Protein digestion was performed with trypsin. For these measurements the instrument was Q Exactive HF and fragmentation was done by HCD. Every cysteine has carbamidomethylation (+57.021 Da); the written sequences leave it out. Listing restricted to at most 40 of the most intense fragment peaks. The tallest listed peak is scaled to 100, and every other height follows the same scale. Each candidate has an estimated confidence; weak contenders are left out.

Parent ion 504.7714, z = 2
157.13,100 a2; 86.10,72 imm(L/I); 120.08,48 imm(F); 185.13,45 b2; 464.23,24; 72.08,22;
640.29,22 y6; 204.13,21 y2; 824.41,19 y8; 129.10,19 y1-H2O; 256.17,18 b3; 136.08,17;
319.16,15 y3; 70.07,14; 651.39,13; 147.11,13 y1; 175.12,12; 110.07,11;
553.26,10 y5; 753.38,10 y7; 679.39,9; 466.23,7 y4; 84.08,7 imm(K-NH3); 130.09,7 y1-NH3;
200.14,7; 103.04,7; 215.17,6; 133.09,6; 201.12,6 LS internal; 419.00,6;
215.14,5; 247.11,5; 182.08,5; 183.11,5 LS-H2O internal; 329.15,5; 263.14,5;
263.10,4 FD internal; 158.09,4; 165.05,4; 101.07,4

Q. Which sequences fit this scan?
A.
- AIALSSFDGK | high

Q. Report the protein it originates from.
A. Tubby-related protein 1 (Tulp1, Q9Z273, Mus musculus), residues 530 to 539; number of other genes with the same peptide: 1.

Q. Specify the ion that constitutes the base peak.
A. Ion a2 is the peak at m/z 157.13: the first 2 residues (AI), charge 1+, minus CO.

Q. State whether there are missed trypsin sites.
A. Zero missed sites.